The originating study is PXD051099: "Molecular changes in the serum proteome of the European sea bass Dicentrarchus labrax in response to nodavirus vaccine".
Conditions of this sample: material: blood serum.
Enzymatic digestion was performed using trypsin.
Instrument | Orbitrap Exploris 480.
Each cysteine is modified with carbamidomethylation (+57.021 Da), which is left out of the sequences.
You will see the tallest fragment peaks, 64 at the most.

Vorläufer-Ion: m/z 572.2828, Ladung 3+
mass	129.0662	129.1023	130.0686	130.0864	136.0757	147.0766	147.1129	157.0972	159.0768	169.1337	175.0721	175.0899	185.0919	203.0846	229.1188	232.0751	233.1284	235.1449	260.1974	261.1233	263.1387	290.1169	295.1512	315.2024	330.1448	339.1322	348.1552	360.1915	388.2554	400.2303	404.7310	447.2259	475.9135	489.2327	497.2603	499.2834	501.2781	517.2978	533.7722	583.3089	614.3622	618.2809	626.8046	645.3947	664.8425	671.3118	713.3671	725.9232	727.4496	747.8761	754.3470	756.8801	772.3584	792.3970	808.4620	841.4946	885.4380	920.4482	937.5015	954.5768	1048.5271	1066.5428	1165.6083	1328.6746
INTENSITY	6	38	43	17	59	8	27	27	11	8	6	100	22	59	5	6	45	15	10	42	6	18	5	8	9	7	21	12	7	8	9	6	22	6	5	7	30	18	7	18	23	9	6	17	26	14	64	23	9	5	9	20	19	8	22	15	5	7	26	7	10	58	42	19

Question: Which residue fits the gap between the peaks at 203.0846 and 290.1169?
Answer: Measured gap 87.0323 versus residue mass 87.0320: a match to serine (S).

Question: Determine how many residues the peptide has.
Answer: The peptide is 14 residues long.

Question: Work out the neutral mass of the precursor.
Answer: 1713.827 Da, obtained as 3 × (m/z − 1.00728).

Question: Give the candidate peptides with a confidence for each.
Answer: MASPYVEEYKEQLK - 99%

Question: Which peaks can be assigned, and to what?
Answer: 129.10 y1-18, 130.09 y1-17, 136.08 Y immonium, 147.11 y1, 157.10 int. SP-28, 159.08 int. AS, 175.09 a2, 185.09 int. SP, 203.08 b2, 229.12 int. VE, 233.13 int. PY-28, 235.14 int. YV-28, 260.20 y2, 261.12 int. PY, 263.14 int. YV, 290.12 b3, 330.14 int. SPY-18, 348.16 int. SPY, 360.19 int. PYV, 388.26 y3, 404.73 y6(2+), 447.23 int. SPYV, 475.91 y11(3+), 489.23 int. PYVE, 499.28 y4-18, 517.30 y4, 533.77 y8(2+), 583.31 y9(2+), 618.28 int. PYVEE, 645.39 y5, 664.84 y10(2+), 713.37 y11(2+), 747.88 y12-18(2+), 756.88 y12(2+), 792.40 y13(2+), 808.46 y6, 937.50 y7, 1048.53 y8-18, 1066.54 y8, 1165.61 y9, 1328.67 y10